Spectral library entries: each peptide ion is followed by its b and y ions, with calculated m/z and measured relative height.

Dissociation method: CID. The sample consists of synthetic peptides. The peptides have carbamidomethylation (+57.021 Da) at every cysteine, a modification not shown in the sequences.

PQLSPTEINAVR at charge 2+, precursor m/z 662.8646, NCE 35
226.119  24 "b2", 274.187  2 "y2", 339.203  22 "b3", 345.224  2 "y3", 426.235  23 "b4", 450.251  4 "y8++",
459.267  8 "y4", 523.287  2 "b5", 550.309  1 "y10++", 572.352  8 "y5", 614.338  4 "y11++", 624.335  1 "b6",
701.394  4 "y6", 753.378  4 "b7", 802.442  3 "y7", 866.462  3 "b8", 899.495  100 "y8", 980.505  1 "b9",
986.527  67 "y9", 1051.542  1 "b10", 1099.611  71 "y10", 1150.610  3 "b11", 1227.669  2 "y11"

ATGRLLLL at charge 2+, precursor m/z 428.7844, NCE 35
132.102  17 "y1", 173.092  7 "b2", 245.186  52 "y2", 250.153  1 "b5++", 306.695  4 "b6++", 314.231  1 "y5++",
342.742  1 "y6++", 358.270  3 "y3", 363.237  45 "b7++", 386.215  4 "b4", 393.266  8 "y7++", 471.354  2 "y4",
499.299  11 "b5", 612.383  77 "b6", 627.455  1 "y5", 684.477  31 "y6", 725.467  100 "b7", 785.524  1 "y7"

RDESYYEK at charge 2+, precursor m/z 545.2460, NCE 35
272.135  6 "b2", 276.155  14 "y2", 326.140  2 "b5++", 345.161  1 "y5++", 401.178  11 "b3", 407.672  2 "b6++",
409.682  2 "y6++", 439.219  12 "y3", 472.193  5 "b7++", 488.210  14 "b4", 602.282  4 "y4", 651.273  43 "b5",
689.314  10 "y5", 814.337  72 "b6", 818.357  10 "y6", 933.384  5 "y7", 943.379  100 "b7"

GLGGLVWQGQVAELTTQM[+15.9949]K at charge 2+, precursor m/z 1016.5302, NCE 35
294.148  2 "y2", 398.240  8 "b5", 422.207  4 "y3", 497.308  22 "b6", 523.254  19 "y4", 611.311  2 "y11++",
624.302  42 "y5", 675.340  2 "y12++", 683.388  19 "b7", 737.386  40 "y6", 768.380  15 "y13++", 811.446  21 "b8",
817.914  7 "y14++", 866.429  38 "y7", 868.468  8 "b9", 931.477  17 "y17++", 937.466  59 "y8", 988.019  4 "y18++",
996.526  13 "b10", 1036.534  28 "y9", 1095.595  22 "b11", 1164.593  15 "y10", 1166.632  18 "b12", 1221.614  100 "y11",
1295.674  23 "b13", 1349.673  48 "y12", 1408.758  25 "b14", 1509.806  17 "b15", 1535.752  94 "y13", 1610.854  7 "b16",
1634.821  18 "y14", 1738.912  7 "b17", 1885.948  3 "b18"

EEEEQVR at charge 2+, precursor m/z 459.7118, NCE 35
175.119  100 "y1", 259.092  23 "b2", 266.148  2 "y4++", 274.187  88 "y2", 330.669  49 "y5++", 388.135  17 "b3",
395.190  15 "y6++", 402.246  89 "y3", 517.178  11 "b4", 531.289  52 "y4", 645.236  5 "b5", 660.331  30 "y5",
744.305  18 "b6", 789.374  3 "y6"

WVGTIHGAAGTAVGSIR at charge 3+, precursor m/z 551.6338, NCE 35
175.119  2 "y1", 188.121  1 "y3++", 266.166  1 "y5++", 286.155  16 "b2", 288.203  2 "y2", 343.176  1 "b3",
347.687  1 "b6++", 352.208  2 "y7++", 375.235  3 "y3", 376.198  2 "b7++", 411.716  2 "b8++", 416.238  1 "y9++",
432.257  32 "y4", 444.224  2 "b4", 447.235  8 "b9++", 451.756  2 "y10++", 475.746  5 "b10++", 480.267  2 "y11++",
526.270  7 "b11++", 531.325  31 "y5", 557.308  1 "b5", 561.788  14 "b12++", 602.362  22 "y6", 605.339  3 "y13++",
611.322  27 "b13++", 639.833  6 "b14++", 655.862  1 "y14++", 683.349  3 "b15++", 684.373  100 "y15++", 694.367  2 "b6",
703.410  5 "y7", 733.907  7 "y16++", 739.891  2 "b16++", 751.389  1 "b7", 760.431  3 "y8", 822.426  1 "b8",
831.468  2 "y9", 893.463  2 "b9", 902.505  1 "y10", 950.484  1 "b10", 959.527  1 "y11", 1051.532  1 "b11",
1122.569  1 "b12"

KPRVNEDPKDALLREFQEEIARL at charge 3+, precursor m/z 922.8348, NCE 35
288.203  1 "y2", 298.187  1 "b5++", 359.240  1 "y3", 382.256  1 "b3", 420.222  1 "b7++", 429.738  1 "y7++",
472.324  4 "y4", 481.325  1 "b4", 503.272  1 "y8++", 532.796  1 "b9++", 590.309  1 "b10++", 595.367  1 "b5",
601.367  4 "y5", 625.828  1 "b11++", 645.844  1 "y10++", 682.370  1 "b12++", 702.386  1 "y11++", 724.410  4 "b6",
730.409  2 "y6", 738.912  2 "b13++", 758.928  1 "y12++", 794.446  57 "y13++", 816.963  1 "b14++", 839.437  52 "b7",
851.960  3 "y14++", 858.468  5 "y7", 881.484  3 "b15++", 936.490  1 "b8", 964.534  100 "y16++", 1005.536  3 "y8",
1019.047  1 "b17++", 1022.047  3 "y17++", 1064.585  1 "b9", 1083.569  6 "b18++", 1086.568  1 "y18++", 1134.579  4 "y9",
1143.590  1 "y19++", 1148.090  9 "b19++", 1179.612  15 "b10", 1193.124  4 "y20++", 1204.632  1 "b20++", 1240.151  2 "b21++",
1250.649  1 "b11", 1271.175  1 "y21++", 1290.680  1 "y10", 1319.701  1 "y22++", 1363.733  1 "b12", 1403.764  1 "y11",
1476.817  1 "b13", 1516.848  1 "y12", 1587.885  1 "y13", 1632.918  1 "b14", 1909.029  1 "b16", 1928.060  1 "y16"